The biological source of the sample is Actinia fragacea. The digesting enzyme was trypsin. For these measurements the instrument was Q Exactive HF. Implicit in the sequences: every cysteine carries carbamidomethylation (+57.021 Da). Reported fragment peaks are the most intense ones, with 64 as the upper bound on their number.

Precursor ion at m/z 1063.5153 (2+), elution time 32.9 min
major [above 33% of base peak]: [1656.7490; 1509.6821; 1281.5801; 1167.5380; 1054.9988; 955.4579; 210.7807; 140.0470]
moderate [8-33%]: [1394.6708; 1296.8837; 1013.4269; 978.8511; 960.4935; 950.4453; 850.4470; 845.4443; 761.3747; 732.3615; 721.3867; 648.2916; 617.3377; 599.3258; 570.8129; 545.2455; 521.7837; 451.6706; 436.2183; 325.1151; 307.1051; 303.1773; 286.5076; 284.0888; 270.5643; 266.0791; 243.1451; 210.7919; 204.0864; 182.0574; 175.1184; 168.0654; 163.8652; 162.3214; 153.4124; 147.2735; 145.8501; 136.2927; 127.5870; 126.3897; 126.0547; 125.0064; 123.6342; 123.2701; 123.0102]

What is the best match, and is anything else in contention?
LNNKFDLNPDGHLSEEQR
ID confidence: 0.99

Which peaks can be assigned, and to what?
175.1184 [y1] | 303.1773 [y2] | 648.2916 [y5] | 761.3747 [y6] | 955.4579 [y8] | 1167.5380 [y10] | 1281.5801 [y11] | 1394.6708 [y12] | 1509.6821 [y13] | 1656.7490 [y14] | 617.3377 [b5] | 732.3615 [b6] | 845.4443 [b7] | 599.3258 [b5-18] | 1054.9988 [precursor-17^2] | 243.1451 [NK internal]

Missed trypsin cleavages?
The count is 1, after K4.

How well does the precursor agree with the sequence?
Error -1.3 ppm vs. calculated m/z 1063.5167.

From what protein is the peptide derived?
Failed axon connections homolog (LOC116292858, A0A6P8HM51, Actinia tenebrosa), residues 133 to 150.

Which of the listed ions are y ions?
y1, y2, y5, y6, y8, y10, y11, y12, y13 and y14.